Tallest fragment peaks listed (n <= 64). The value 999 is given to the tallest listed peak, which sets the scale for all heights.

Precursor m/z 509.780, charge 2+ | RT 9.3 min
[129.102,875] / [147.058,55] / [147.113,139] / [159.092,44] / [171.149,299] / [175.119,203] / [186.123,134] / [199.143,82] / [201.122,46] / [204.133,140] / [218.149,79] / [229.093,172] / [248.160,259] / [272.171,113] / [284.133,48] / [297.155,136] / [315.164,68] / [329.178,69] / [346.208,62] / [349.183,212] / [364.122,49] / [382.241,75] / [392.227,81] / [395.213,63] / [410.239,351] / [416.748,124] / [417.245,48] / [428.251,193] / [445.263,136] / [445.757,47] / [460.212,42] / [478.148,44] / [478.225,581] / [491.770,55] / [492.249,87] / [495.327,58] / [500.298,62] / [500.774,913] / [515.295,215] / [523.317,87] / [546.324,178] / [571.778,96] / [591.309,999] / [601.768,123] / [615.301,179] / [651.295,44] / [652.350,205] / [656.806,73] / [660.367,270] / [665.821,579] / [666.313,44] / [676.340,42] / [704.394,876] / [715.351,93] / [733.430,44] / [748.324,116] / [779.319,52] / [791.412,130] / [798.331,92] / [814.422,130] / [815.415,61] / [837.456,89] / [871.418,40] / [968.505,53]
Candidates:
1. EGKLLESSR (secure)
Calculated mass: 1017.5455 Da
Matched intensity: 45%
Cleavages seen: 7 of 8
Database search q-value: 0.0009
Protein: Phosphoglucomutase/phosphomannomutase alpha/beta/alpha domain I (Amuc_0155, B2ULV5)
Taxon: Akkermansia muciniphila
Observed mass: 1017.545 Da
Peaks accounted for: 591.31 = y5, 500.77 = precursor-H2O++, 704.39 = y6, 478.23 = y4, 410.24 = b4-H2O, 349.18 = y3, 175.12 = y1, 428.25 = b4, 297.16 = b3-H2O, 445.26 = y8++, 186.12 = int(GK), 416.75 = y7++, 315.16 = b3, 460.21 = y4-H2O
Probable second peptide in the scan: GGNMNSIQAK/2 at m/z 510.25, with 147.11 = y1, 218.15 = y2, 229.09 = b3, 346.21 = y3, 546.32 = y5, 660.37 = y6, 791.41 = y7

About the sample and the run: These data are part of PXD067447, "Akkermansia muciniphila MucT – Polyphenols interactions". Taxonomy: Akkermansia muciniphila ATCC BAA-835. Recorded for this sample: strain: MucT (ATCC BAA-835); material: cells; medium: basal medium; treatment: vehicle control; time: 12 h. Proteins were cut into peptides with trypsin. Instrument and fragmentation method: Orbitrap Exploris 480, HCD.